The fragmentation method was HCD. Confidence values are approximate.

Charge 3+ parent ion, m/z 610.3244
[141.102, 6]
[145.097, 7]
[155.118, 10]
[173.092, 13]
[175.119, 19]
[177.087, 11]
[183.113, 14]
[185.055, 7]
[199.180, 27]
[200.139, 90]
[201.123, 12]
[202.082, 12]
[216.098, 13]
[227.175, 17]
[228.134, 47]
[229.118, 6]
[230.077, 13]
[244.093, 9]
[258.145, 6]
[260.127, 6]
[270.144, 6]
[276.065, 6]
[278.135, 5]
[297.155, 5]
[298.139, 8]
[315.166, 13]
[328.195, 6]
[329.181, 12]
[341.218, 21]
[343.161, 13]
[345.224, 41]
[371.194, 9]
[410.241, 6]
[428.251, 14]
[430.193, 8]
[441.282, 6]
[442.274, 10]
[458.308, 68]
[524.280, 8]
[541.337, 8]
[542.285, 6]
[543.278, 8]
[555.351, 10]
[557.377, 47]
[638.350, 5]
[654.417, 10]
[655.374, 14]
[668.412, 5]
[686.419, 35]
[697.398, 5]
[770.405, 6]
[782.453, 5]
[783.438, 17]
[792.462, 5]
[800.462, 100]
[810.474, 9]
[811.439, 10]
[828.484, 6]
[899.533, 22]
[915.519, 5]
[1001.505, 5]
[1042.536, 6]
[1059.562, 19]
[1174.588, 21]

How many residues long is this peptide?
16 residues long.

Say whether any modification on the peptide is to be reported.
Yes: carbamidomethylation on C8.

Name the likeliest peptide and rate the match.
NIISNLDC(cam)VNEVIGIR
How sure: 0.99

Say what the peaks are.
800.46 y7, 200.14 a2, 458.31 y4, 228.13 b2, 557.38 y5, 345.22 y3, 686.42 y6, 199.18 internal-II-CO, 899.53 y8, 1174.59 y10, 341.22 b3, 1059.56 y9, 175.12 y1, 227.18 internal-II, 783.44 y7-NH3, 655.37 b6, 428.25 b4, 183.11 internal-IS-H2O, 343.16 internal-NLD, 216.10 internal-NE-CO, 315.17 internal-ISN, 202.08 internal-SN, 201.12 internal-IS, 244.09 internal-NE, 430.19 internal-SNLD, 524.28 b5-H2O, 328.20 y3-NH3, 770.41 b7, 229.12 internal-LD, 1042.54 y9-NH3, 276.07 internal-DC(cam), 410.24 b4-H2O, 441.28 y4-NH3, 668.41 y6-H2O, 782.45 y7-H2O, 297.16 internal-ISN-H2O, 638.35 b6-NH3

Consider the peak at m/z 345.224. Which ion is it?
The ion y3 gives the peak at m/z 345.224; it corresponds to the last 3 residues (GIR), charge 1+.